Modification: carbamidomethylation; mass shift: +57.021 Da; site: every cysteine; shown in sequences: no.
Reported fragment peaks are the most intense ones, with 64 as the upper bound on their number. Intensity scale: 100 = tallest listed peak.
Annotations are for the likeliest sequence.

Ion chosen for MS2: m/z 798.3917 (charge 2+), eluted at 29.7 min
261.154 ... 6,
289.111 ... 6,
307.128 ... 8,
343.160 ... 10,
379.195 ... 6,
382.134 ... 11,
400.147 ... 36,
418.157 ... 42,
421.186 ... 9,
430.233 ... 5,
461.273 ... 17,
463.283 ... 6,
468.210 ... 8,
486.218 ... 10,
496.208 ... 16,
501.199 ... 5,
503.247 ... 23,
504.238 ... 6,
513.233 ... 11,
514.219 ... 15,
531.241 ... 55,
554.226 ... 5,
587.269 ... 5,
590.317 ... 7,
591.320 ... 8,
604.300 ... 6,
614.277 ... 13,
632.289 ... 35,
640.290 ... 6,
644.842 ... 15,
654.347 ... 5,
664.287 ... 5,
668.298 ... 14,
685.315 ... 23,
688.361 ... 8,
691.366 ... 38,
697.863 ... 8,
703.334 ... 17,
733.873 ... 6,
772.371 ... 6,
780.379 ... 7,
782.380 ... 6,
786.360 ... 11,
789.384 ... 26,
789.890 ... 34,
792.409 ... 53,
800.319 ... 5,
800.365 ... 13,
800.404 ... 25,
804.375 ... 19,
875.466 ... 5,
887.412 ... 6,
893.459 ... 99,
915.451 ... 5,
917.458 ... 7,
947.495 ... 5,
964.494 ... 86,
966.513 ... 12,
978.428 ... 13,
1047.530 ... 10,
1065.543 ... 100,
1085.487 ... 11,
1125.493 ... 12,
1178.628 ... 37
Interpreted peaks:
m/z 261.154: y2
m/z 400.147: b4-H2O
m/z 418.157: b4
m/z 430.233: internal-SQLT
m/z 461.273: y4
m/z 503.247: a5
m/z 513.233: b5-H2O
m/z 514.219: b5-NH3
m/z 531.241: b5
m/z 590.317: y5
m/z 614.277: b6-H2O
m/z 632.289: b6
m/z 644.842: y12-H2O++
m/z 685.315: b7-H2O
m/z 688.361: y13-H2O++
m/z 691.366: y6
m/z 786.360: b8-H2O
m/z 789.384: precursor-H2O++
m/z 789.890: precursor-H2O++ M+1
m/z 792.409: y7
m/z 804.375: b8
m/z 887.412: b9-H2O
m/z 893.459: y8
m/z 964.494: y9
m/z 1047.530: y10-H2O
m/z 1065.543: y10
m/z 1178.628: y11
Possible sequences:
#1 DSSQLTATTTETVNK, high, 99%
PTMs: none | Molecular formula: C64H110N18O29 | Precursor error: +0.1 ppm | Intensity explained: 72% | Neutral mass: 1594.769 Da | Order not fixed by the main ion series: D1-Q4, T12-V13, N14-K15

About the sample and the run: Sampled organism(s): Adineta vaga. Experimental condition: material: whole animal soluble protein extract. The proteins had been digested by trypsin. Note that the instrument was timsTOF Pro.